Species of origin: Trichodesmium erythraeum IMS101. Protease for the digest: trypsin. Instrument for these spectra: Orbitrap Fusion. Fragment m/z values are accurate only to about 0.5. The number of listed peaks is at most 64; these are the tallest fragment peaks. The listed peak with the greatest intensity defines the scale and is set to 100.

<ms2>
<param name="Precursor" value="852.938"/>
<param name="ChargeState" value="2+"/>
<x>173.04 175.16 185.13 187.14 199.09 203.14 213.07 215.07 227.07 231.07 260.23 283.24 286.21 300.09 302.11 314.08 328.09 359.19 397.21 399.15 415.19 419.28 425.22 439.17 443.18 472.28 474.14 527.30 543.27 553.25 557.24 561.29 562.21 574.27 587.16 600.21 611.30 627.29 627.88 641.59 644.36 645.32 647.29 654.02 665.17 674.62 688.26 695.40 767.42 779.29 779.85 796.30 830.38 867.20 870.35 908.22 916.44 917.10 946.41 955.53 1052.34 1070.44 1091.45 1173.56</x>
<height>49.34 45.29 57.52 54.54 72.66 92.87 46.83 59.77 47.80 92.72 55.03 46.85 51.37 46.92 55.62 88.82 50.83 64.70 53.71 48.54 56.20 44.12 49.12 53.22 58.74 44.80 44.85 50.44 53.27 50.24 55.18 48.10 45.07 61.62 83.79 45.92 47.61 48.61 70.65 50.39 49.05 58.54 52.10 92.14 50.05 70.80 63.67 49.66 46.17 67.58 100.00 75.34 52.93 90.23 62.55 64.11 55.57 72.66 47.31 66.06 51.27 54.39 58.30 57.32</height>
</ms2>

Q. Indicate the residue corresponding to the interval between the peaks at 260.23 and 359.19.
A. The residue matching the gap of 98.96 is valine (V), residue mass 99.07.

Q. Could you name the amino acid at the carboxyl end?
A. Lysine, i.e. K.

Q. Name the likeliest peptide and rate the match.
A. ETTEADIDWTAIVLK
How sure: very high, 99%
Other contenders: none

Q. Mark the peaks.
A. a2 (203.14), b2 (231.07), b3-H2O (314.08), y3 (359.19), y10 (1173.56), y2 (260.23), y5 (543.27), y7 (830.38), b6 (647.29), y6 (644.36), b2-H2O (213.07), y4 (472.28)

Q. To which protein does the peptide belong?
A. cysteine desulfurase (Tery_1872, Q114E6), residues 366 to 380.

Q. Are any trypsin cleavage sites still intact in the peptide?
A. No missed sites.